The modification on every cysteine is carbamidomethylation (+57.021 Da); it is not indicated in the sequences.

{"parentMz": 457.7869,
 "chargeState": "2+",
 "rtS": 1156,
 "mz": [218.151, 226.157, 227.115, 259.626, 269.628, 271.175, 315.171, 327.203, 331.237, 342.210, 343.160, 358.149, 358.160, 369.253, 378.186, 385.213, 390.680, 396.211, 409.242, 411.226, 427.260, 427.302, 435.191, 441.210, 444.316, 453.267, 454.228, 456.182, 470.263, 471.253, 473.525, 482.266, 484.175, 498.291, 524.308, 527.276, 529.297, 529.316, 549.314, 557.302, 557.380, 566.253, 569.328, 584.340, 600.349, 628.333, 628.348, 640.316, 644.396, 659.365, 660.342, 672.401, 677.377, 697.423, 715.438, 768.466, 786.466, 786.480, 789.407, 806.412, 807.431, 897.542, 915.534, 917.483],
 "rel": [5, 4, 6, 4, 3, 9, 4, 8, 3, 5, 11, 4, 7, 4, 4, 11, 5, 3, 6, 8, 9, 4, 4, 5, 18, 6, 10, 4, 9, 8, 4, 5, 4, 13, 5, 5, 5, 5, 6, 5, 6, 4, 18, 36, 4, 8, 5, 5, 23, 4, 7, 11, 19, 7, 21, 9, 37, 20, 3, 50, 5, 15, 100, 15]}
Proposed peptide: KAAAELLAK 99%
PTMs: none
Molecular formula: C41H75N11O12
Monoisotopic mass: 913.5597 Da
Precursor error: -0.5 ppm
Intensity explained: 30%
Cleavages seen: 8 of 8
Order taken from the database: none
Labelled peaks:
218.151  y2+
331.237  y3+
444.316  y4+
644.396  y6+
715.438  y7+
786.466  y8+
271.175  b3+
342.210  b4+
471.253  b5+
584.340  b6+
697.423  b7+
768.466  b8+
454.228  b5-NH3+
343.160  int. AAAE

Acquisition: Sample from Caulobacter vibrioides NA1000. Experimental condition: strain: NA1000; material: whole cells. Protein digestion was performed with trypsin. MS instrument: timsTOF Pro.